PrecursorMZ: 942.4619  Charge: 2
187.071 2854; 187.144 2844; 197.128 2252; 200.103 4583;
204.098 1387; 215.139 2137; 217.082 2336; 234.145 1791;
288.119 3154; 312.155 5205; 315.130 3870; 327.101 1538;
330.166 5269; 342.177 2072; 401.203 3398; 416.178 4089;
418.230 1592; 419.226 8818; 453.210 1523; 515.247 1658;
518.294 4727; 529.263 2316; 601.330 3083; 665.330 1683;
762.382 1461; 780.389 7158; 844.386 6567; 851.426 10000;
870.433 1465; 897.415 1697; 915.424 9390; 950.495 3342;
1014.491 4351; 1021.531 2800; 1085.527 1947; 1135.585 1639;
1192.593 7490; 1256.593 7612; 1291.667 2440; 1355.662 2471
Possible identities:
- LTDAQVGNAVAYM[+31.9898]VGQSK	high
Modifications: dioxidation on M13
Molecular formula: C79H130N22O29S
Mass error: -0.1 ppm
Cleavages seen: 12 of 17
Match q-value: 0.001
Protein match: Cytochrome c-555 (CT0075, Q8KG93)
Location: 91-108
Organism: Chlorobaculum tepidum
Observed mass: 1882.909 Da
Assigned peaks:
915.424 → y8
419.226 → y4
1256.593 → y12
844.386 → y7
330.166 → b3
312.155 → b3-H2O
518.294 → y5
200.103 → int(AQ)
1014.491 → y9
416.178 → int(TDAQ)
315.130 → int(DAQ)
401.203 → b4
288.119 → int(TDA)
187.071 → int(DA)
187.144 → a2
1355.662 → y13
217.082 → int(TD)
529.263 → b5
197.128 → b2-H2O
215.139 → b2
342.177 → int(VGNA)
1085.527 → y10
234.145 → y2
897.415 → y8-H2O
327.101 → int(YM[+31.9898])
870.433 → b9

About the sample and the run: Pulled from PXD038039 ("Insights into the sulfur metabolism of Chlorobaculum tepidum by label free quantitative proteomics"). Sample species: Chlorobaculum tepidum TLS. The sample: material: extracellular sulfur globules; time: 20 hours post incubation. Digestion enzyme: trypsin. How were the ions fragmented? By HCD.